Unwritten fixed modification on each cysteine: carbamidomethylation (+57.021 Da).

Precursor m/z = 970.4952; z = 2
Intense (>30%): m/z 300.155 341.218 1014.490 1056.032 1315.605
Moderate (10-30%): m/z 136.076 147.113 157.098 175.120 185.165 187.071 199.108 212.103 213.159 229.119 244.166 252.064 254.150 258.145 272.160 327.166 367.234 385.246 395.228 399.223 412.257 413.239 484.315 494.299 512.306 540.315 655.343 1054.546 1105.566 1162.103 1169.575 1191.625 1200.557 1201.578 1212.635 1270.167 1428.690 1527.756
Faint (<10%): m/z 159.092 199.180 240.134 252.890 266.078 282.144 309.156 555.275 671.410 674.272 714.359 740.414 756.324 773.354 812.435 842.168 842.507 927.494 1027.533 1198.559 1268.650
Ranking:
#1 EGIIVLDWPFDDGAAPPK (secure)
Mods: none | Formula: C91H134N20O27 | Theoretical neutral mass: 1938.9727 Da | Precursor mass error: +1.6 ppm | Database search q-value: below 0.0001 | From protein: Uncharacterized protein (NEMVEDRAFT_v1g227192, A7SGK4) | Position in protein: 45-62 | Protein's organism: Nematostella vectensis | Observed mass: 1938.976 Da
Ions assigned: {"y1": 147.113, "immonium W": 159.092, "int. IV-CO": 185.165, "b2": 187.071, "int. IV": 213.159, "int. LD": 229.119, "int. AAP": 240.134, "y2": 244.166, "a3": 272.160, "b3-H2O": 282.144, "b3": 300.155, "y3": 341.218, "a4": 385.246, "b4-H2O": 395.228, "y4": 412.257, "b4": 413.239, "a5": 484.315, "b5-H2O": 494.299, "b5": 512.306, "y6": 540.315, "y7": 655.343, "b7": 740.414, "y10": 1014.490, "y11": 1200.557, "y12": 1315.605, "y13": 1428.690, "y14": 1527.756}

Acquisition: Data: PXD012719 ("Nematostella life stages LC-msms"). The biological source of the sample is Nematostella vectensis. The protease used was trypsin. Spectra were recorded on Q Exactive using HCD fragmentation.